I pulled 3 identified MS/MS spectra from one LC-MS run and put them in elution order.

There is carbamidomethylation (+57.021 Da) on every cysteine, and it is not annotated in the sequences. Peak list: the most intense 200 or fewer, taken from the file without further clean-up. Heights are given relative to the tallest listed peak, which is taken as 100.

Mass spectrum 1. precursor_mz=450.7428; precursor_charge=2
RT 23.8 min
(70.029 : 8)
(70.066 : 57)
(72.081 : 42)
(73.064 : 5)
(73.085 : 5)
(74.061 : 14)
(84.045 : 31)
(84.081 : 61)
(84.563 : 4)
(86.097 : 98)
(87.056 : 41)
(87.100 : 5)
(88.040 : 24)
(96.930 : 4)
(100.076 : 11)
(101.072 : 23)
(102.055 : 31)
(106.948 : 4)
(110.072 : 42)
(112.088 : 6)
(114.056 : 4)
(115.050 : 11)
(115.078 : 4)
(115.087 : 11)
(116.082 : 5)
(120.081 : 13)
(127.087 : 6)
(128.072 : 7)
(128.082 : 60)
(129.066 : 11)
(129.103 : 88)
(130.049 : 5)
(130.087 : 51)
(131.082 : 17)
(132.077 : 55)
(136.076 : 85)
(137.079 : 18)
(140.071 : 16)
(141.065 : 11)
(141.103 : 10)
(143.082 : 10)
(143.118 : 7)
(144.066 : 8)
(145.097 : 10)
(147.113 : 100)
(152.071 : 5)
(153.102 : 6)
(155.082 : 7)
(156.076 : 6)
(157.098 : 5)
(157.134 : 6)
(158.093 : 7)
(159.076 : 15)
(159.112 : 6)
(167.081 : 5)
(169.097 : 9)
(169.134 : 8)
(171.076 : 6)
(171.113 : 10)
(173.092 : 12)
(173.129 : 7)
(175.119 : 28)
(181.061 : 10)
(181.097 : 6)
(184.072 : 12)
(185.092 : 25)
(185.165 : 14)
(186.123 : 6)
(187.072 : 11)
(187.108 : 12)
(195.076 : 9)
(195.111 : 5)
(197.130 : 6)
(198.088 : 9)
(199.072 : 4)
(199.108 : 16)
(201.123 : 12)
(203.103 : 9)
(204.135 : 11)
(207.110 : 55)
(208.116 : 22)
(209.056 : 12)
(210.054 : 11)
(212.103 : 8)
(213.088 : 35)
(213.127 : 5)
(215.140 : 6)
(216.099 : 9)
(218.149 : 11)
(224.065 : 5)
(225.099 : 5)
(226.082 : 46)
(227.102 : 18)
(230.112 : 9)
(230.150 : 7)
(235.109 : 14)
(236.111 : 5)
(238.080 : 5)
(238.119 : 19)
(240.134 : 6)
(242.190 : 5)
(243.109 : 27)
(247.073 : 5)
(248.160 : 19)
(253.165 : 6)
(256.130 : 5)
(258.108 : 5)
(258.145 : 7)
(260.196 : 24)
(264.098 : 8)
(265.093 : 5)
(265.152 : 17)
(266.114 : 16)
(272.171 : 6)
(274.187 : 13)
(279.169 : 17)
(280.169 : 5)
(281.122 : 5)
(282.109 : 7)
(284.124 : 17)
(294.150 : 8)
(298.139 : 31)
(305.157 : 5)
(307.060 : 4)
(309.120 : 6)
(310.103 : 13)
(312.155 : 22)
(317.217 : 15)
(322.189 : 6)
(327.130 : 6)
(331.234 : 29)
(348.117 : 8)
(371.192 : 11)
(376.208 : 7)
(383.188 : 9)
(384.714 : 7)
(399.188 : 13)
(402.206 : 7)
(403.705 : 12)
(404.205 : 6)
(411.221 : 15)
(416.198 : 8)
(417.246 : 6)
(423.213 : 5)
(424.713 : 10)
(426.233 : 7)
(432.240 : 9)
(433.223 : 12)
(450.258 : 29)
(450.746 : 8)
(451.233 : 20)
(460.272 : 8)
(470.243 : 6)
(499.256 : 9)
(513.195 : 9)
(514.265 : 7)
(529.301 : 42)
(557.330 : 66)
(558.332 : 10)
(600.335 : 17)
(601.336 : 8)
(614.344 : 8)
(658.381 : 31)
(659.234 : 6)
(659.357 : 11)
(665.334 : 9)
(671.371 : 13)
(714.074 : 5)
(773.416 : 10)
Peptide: NQTPEALK
P(correct): 99%
Error: -0.2 ppm
From protein: Signal recognition particle subunit SRP72 (srpa-72, P91240)
Observed mass: 899.471 Da
Interpreted peaks:
- 70.066: P immonium
- 74.061: T immonium
- 84.045: E-H2O immonium
- 84.081: K-NH3 immonium
- 86.097: L/I immonium
- 87.056: a1
- 87.100: L/I immonium isotope
- 101.072: Q immonium
- 102.055: E immonium
- 129.103: y1-H2O
- 130.087: y1-NH3
- 147.113: y1
- 225.099: b2-H2O
- 226.082: b2-NH3
- 243.109: b2
- 260.196: y2
- 279.169: y5^2+
- 298.139: int. PEA
- 327.130: b3-NH3
- 331.234: y3
- 384.714: y7-H2O^2+
- 399.188: int. TPEA
- 411.221: int. PEAL
- 450.746: precursor^2+
- 460.272: y4
- 557.330: y5
- 558.332: y5 isotope
- 658.381: y6

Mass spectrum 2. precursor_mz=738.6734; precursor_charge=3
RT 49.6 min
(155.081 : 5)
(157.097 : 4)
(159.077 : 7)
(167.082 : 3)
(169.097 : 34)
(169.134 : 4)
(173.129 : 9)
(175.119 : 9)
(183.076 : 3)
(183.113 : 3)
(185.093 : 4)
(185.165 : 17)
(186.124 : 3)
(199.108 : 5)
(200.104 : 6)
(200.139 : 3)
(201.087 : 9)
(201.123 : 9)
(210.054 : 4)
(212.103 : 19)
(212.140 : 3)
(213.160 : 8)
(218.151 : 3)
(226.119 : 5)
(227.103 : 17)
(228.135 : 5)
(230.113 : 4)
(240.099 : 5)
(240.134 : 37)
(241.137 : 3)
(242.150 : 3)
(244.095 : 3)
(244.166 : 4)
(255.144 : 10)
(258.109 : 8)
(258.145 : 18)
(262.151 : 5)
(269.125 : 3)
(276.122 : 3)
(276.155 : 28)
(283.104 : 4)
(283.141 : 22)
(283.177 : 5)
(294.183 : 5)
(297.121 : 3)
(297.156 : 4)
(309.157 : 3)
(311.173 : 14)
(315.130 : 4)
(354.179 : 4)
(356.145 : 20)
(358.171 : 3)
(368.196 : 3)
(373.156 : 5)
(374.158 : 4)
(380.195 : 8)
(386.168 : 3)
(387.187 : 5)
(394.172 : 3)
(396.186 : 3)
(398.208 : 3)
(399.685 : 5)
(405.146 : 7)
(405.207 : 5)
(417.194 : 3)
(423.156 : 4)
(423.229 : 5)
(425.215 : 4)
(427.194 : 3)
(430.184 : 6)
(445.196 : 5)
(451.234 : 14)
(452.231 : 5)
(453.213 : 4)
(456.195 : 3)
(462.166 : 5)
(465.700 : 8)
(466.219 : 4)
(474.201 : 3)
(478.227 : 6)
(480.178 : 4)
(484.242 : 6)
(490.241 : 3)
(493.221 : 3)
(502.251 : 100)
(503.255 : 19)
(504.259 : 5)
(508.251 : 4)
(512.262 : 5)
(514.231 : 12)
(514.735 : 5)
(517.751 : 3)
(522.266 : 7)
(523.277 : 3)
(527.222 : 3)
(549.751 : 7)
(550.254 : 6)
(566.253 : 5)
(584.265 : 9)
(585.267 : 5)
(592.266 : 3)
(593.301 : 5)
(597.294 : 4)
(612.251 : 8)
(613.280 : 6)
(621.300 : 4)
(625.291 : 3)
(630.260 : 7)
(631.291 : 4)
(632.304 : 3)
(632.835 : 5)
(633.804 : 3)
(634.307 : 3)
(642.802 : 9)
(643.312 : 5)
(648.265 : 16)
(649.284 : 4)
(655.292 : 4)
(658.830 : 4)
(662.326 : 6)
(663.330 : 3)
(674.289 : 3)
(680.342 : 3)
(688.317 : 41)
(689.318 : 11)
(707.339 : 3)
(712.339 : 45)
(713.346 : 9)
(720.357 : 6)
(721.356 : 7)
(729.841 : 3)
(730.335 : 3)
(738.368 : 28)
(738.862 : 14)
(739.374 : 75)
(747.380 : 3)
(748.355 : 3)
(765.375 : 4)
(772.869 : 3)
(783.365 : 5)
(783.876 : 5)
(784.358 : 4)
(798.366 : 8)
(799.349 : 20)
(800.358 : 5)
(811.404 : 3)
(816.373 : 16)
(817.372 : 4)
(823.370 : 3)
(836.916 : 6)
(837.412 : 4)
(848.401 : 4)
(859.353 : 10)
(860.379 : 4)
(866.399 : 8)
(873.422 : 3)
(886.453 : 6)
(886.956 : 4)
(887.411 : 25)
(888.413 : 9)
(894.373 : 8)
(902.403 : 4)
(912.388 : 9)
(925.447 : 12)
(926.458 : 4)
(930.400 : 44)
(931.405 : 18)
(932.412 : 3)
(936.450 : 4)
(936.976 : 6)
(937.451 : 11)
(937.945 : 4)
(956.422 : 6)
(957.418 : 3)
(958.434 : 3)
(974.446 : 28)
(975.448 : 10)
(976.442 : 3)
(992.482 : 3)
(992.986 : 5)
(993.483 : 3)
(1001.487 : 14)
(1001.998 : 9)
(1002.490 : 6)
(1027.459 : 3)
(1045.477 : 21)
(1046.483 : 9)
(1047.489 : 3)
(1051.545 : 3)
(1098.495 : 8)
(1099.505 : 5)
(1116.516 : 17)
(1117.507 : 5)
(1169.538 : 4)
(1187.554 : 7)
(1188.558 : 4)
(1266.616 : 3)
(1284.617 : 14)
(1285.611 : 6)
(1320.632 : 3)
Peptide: SSTM[+15.9949]GPAPGGAPAAASAQGEPEEK
P(correct): 99%
Error: +3.5 ppm
From protein: Uncharacterized protein (C32E8.4, P91126)
Observed mass: 2212.998 Da
Interpreted peaks:
- 155.081: int. GP
- 159.077: int. AS
- 169.097: int. PA
- 199.108: int. EP-CO
- 200.104: int. AQ
- 212.103: int. PGG
- 226.119: int. GPA
- 227.103: int. EP
- 230.113: int. AAS
- 240.134: int. APA
- 241.137: int. APA isotope
- 258.109: b3-H2O
- 258.145: y2-H2O
- 276.122: b3
- 276.155: y2
- 283.141: int. APGG
- 297.121: int. QGE-H2O
- 297.156: int. GAPA
- 311.173: int. APAA
- 315.130: int. QGE
- 356.145: int. EPE
- 358.171: int. ASAQ
- 373.156: int. M[+15.9949]GPA
- 380.195: int. PAPGG
- 386.168: int. AQGE
- 387.187: y3-H2O
- 399.685: y7-H2O^2+
- 405.146: b4-H2O
- 423.156: b4
- 451.234: int. PAPGGA
- 462.166: b5-H2O
- 480.178: b5
- 484.242: y4-H2O
- 502.251: y4
- 503.255: y4 isotope
- 504.259: y4 2nd isotope
- 514.231: y10-H2O^2+
- 514.735: y10-H2O^2+ isotope
- 549.751: y11-H2O^2+
- 550.254: y11-H2O^2+ isotope
- 584.265: b7-CH4SO
- 585.267: b7-CH4SO isotope
- 613.280: y5-H2O
- 630.260: b7-H2O
- 631.291: y5
- 633.804: y13-H2O^2+
- 634.307: y13-H2O^2+ isotope
- 642.802: y13^2+
- 648.265: b7
- 688.317: y6
- 689.318: y6 isotope
- 798.366: y7-H2O
- 799.349: y7-NH3
- 800.358: y7-NH3 isotope
- 816.373: y7
- 817.372: y7 isotope
- 859.353: b10
- 866.399: b11-CH4SO
- 887.411: y8
- 888.413: y8 isotope
- 902.403: a11
- 912.388: b11-H2O
- 930.400: b11
- 931.405: b11 isotope
- 932.412: b11 2nd isotope
- 956.422: y9-H2O
- 957.418: y9-H2O isotope
- 974.446: y9
- 975.448: y9 isotope
- 976.442: y9 2nd isotope
- 1027.459: b12
- 1045.477: y10
- 1046.483: y10 isotope
- 1047.489: y10 2nd isotope
- 1098.495: b13
- 1099.505: b13 isotope
- 1116.516: y11
- 1169.538: b14
- 1187.554: y12
- 1188.558: y12 isotope
- 1266.616: y13-H2O
- 1284.617: y13
- 1285.611: y13 isotope

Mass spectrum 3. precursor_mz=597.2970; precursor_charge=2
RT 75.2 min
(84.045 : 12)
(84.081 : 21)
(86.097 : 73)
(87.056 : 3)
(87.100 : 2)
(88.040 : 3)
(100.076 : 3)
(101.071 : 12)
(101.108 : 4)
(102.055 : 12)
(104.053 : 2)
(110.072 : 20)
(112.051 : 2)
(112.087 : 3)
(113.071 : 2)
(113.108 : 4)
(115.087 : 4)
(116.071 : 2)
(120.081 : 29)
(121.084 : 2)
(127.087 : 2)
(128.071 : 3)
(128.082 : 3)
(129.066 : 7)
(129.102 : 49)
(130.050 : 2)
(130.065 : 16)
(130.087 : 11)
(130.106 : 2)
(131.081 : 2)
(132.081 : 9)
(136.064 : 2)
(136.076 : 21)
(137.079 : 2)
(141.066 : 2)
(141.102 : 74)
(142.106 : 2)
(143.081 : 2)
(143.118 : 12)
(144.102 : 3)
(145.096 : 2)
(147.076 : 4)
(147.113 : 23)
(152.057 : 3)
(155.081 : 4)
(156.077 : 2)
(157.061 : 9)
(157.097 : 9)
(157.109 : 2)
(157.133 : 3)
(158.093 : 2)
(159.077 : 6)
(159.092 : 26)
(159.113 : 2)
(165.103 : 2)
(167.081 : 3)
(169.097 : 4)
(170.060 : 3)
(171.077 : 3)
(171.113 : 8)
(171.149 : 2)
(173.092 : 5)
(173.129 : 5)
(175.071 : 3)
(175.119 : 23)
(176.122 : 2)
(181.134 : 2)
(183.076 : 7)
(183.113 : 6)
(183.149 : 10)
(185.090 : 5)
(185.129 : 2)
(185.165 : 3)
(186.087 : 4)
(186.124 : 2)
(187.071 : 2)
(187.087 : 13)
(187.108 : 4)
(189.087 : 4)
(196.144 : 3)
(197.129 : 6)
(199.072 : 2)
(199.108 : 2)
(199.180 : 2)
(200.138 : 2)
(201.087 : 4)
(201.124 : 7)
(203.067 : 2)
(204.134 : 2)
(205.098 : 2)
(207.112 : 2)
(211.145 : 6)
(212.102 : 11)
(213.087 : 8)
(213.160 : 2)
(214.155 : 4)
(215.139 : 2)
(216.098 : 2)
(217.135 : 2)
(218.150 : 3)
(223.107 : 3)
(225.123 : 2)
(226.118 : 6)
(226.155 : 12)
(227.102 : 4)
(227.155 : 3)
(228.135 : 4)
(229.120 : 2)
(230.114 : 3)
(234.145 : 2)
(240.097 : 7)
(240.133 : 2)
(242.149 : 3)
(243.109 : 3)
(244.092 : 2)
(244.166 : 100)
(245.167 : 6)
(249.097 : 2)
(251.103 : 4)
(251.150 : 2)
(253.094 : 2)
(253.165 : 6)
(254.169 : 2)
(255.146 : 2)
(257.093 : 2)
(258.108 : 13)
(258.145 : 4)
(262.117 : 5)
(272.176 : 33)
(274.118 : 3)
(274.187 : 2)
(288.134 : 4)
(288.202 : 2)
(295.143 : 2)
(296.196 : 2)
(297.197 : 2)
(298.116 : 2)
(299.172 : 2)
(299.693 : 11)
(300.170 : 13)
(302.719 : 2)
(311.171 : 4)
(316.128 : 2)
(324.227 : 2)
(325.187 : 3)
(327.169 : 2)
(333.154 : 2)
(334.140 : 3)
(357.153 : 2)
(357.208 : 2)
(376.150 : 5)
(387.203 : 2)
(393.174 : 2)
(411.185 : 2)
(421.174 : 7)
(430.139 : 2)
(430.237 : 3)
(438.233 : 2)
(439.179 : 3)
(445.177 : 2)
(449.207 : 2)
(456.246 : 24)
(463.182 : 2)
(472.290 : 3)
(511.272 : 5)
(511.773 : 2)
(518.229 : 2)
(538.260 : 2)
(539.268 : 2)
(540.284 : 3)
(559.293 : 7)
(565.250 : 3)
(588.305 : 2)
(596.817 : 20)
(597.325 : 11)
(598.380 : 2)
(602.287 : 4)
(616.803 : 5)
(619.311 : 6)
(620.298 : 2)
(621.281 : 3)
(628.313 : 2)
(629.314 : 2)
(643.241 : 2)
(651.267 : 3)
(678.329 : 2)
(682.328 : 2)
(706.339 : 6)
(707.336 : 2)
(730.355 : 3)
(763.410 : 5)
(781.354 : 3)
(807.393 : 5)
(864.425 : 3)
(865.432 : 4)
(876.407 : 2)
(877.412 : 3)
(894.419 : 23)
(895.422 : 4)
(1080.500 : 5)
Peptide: IWSTSYPDPK
P(correct): 99%
Error: +2.5 ppm
From protein: Xylosyltransferase sqv-6 (sqv-6, Q965Q8)
Observed mass: 1192.579 Da
Interpreted peaks:
- 84.081: K-NH3 immonium
- 86.097: L/I immonium
- 87.100: L/I immonium isotope
- 88.040: D immonium
- 101.108: K immonium
- 129.102: y1-H2O
- 130.087: y1-NH3
- 136.076: Y immonium
- 137.079: Y immonium isotope
- 147.113: y1
- 159.092: W immonium
- 226.155: y2-H2O
- 244.166: y2
- 245.167: y2 isotope
- 272.176: a2
- 300.170: b2
- 376.150: int. YPD
- 387.203: b3
- 438.233: y4-H2O
- 439.179: int. STSY
- 449.207: int. TSYP
- 456.246: y4
- 463.182: int. SYPD
- 602.287: y5-NH3
- 619.311: y5
- 706.339: y6
- 807.393: y7
- 876.407: y8-H2O
- 894.419: y8
- 895.422: y8 isotope
- 1080.500: y9

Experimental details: Species listed for the study: Caenorhabditis elegans and Homo sapiens. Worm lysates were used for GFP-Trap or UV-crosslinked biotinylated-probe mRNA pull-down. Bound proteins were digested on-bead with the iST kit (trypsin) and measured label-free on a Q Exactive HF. Protein cleavage by trypsin. The fragmentation method was HCD, and the measurements were made on Q Exactive HF.